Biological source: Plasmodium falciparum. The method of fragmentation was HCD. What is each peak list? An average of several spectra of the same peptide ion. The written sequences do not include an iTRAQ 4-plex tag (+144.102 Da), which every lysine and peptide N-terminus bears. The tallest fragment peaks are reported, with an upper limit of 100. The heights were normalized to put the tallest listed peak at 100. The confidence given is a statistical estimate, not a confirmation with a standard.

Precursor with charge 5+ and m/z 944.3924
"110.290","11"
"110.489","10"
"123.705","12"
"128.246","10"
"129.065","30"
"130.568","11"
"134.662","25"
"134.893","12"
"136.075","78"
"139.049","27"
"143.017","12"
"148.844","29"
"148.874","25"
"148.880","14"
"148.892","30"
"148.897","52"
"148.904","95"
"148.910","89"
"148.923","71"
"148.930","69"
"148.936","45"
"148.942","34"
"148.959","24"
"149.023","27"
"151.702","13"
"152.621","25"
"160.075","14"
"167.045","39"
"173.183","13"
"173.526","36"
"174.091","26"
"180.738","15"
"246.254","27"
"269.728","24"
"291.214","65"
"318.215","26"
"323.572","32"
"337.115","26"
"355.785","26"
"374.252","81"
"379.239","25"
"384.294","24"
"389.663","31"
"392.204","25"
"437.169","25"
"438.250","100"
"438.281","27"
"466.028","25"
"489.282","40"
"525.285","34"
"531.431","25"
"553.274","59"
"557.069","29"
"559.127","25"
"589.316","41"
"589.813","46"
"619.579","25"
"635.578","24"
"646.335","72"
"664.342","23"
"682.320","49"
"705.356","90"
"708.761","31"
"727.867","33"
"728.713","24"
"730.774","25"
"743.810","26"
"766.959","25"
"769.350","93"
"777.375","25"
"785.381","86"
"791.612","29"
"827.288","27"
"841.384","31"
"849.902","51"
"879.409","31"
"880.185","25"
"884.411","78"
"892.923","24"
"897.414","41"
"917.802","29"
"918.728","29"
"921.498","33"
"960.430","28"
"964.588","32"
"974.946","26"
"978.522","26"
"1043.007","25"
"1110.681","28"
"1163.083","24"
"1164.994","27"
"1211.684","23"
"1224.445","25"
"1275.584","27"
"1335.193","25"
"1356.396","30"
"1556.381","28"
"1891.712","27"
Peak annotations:
  291.214 y1 +K
  438.250 y2 +M[+15.9949]
  553.274 y3 +D
  682.320 y4 +E
  769.350 y5 +S
  897.414 y6 +Q
  921.498 b5
  525.285 b6²⁺ +Q
  589.316 b7²⁺ +Q
  646.335 b8²⁺ +N
  727.867 b9²⁺ +Y
  785.381 b10²⁺ +D
  849.902 b11²⁺ +E
  974.946 b13²⁺ +SY
  374.252 y2-CH4SO
  489.282 y3-CH4SO
  705.356 y5-CH4SO
  879.409 y6-H2O
  841.384 b11-NH3²⁺
  884.411 b12-H2O²⁺
  136.075 Imm-Y
  589.813 b7²⁺ 13C
Suggested sequence: NNKFEQQNYDESYMDDDYEQNEEFNDNNQSEDM[+15.9949]K - 90%
Modified residues: oxidation on M33
Calculated monoisotopic mass: 4716.9255 Da
Explained intensity: 37%
Bonds covered: 14 of 33